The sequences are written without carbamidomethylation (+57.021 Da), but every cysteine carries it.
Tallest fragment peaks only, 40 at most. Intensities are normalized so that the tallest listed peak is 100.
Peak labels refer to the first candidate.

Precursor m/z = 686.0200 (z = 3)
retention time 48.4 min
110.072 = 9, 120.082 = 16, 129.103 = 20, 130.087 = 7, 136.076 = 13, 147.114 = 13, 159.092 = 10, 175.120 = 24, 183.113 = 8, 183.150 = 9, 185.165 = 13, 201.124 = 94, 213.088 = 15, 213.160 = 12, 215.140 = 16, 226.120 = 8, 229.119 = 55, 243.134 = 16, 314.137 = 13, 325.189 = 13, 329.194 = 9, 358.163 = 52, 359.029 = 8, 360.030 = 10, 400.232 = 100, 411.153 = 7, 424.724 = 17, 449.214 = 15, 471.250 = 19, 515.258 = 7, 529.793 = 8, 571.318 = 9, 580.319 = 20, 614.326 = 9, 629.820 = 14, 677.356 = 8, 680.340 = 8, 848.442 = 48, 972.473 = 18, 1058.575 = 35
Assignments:
| m/z | ion |
|---|---|
| 175.12 | y1 +R |
| 400.23 | y3 +PQ |
| 515.26 | y4 +D |
| 614.33 | y5 +V |
| 848.44 | y7 +PH |
| 424.72 | y7²⁺ |
| 1058.58 | y9 +PL |
| 529.79 | y9²⁺ |
| 580.32 | y10²⁺ +T |
| 229.12 | b2 +DL |
| 358.16 | b3 +E |
| 471.25 | b4 +L |
| 677.36 | y12-H2O²⁺ |
| 201.12 | a2 |
| 680.34 | prec-NH3³⁺ |
| 185.17 | internal-LV-CO |
| 213.09 | internal-DP |
| 213.16 | internal-LV |
| 215.14 | internal-LE-CO |
| 226.12 | internal-PQ |
| 243.13 | internal-LE |
| 314.14 | internal-PDT |
| 449.21 | internal-PHVD |
| 110.07 | immonium H |
Proposed peptide: DLELVDPDTPLPHVDPQR (99%)
PTMs: none
Elemental formula: C90H142N24O31
Monoisotopic mass: 2055.0273 Da
Precursor mass error: +5.3 ppm
Share of listed intensity explained: 77%
Source protein: 7-alpha-hydroxycholest-4-en-3-one 12-alpha-hydroxylase (CYP8B1, Q9UNU6)
Location: 462-479
Neutral mass: 2055.038 Da
Order taken from the database: D1-L2, V5-D8, P10-L11, P12-H13, P16-Q17

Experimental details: In terms of species, the sample is from Homo sapiens. Fragmentation | HCD.